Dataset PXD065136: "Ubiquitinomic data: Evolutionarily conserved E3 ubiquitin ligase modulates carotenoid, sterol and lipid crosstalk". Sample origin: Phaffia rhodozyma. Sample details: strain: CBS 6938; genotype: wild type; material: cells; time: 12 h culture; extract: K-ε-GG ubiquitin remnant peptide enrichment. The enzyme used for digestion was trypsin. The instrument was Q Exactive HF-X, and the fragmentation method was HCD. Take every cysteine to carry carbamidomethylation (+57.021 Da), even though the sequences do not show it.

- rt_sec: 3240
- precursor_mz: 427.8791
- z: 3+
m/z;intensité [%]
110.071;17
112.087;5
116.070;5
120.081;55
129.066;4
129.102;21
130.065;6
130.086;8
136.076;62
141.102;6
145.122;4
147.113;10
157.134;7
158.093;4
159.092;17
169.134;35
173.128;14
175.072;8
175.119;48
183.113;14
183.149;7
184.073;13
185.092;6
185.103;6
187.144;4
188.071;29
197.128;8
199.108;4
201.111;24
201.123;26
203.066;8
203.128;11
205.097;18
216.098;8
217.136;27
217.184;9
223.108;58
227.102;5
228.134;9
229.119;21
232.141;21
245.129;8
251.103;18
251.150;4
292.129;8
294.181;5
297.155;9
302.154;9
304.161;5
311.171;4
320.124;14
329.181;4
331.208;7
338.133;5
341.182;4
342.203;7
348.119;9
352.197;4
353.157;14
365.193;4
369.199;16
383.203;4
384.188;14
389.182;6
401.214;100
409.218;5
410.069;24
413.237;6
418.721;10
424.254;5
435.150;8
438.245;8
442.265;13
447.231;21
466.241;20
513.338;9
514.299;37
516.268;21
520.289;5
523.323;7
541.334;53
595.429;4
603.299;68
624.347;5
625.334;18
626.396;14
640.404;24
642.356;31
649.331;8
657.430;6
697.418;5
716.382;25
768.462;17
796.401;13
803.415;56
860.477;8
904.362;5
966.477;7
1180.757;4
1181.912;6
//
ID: IDSYSLSFHGR
Confidence: 0.99
PTMs: none
Formula: C57H84N16O18
Monoisotopic mass: 1280.6149 Da
Backbone bonds with an ion: 9 of 10
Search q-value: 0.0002
Observed mass: 1280.615 Da
Residues the ladder does not order: I1-D2
Peak labels: {"603.299": "y5", "136.076": "immonium Y", "803.415": "y7", "120.081": "immonium F", "175.119": "y1", "201.123": "a2", "716.382": "y6", "229.119": "b2", "232.141": "y2", "516.268": "y4", "110.071": "immonium H", "369.199": "y3", "320.124": "internal SYS-H2O", "302.154": "y5^2", "966.477": "y8", "185.103": "y3^2", "338.133": "internal SYS", "112.087": "immonium R-NH3", "158.093": "y1-NH3"}
Probable co-eluting peptide: KALEVVQIPER, 3+, precursor 427.92. Ions: y2 304.161, y3 401.214, b4 442.265, y4 514.299, b5 541.334, b6 640.404, y5 642.356, b7 768.462